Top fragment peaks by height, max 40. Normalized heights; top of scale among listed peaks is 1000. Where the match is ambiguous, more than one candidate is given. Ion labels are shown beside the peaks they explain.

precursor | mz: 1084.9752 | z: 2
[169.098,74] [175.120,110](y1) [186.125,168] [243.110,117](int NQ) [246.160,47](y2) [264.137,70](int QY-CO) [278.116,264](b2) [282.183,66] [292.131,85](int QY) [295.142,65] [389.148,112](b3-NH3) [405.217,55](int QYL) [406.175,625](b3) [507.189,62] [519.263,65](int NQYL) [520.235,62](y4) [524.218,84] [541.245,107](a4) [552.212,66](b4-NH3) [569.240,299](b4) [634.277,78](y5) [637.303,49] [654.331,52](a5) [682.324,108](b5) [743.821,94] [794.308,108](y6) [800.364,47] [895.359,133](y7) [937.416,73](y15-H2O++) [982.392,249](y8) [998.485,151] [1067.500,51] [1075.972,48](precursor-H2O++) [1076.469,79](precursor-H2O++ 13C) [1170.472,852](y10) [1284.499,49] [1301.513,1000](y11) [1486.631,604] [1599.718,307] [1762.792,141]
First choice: YNQYLK[Carboxymethyl]MSTSTC[Carbamidomethyl]NC[Carbamidomethyl]NAR (prob. 75%)

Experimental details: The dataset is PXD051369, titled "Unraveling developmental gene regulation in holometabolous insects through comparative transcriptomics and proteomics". Derived from Bombyx mori. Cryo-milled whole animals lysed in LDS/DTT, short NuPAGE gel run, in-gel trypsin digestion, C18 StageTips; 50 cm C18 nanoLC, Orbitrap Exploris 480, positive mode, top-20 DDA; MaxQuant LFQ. Sample conditions: material: whole animal; time: egg, freshly laid (white); stage: egg. The sample was digested using trypsin. Peptides were fragmented with HCD and the spectra were recorded on Orbitrap Exploris 480.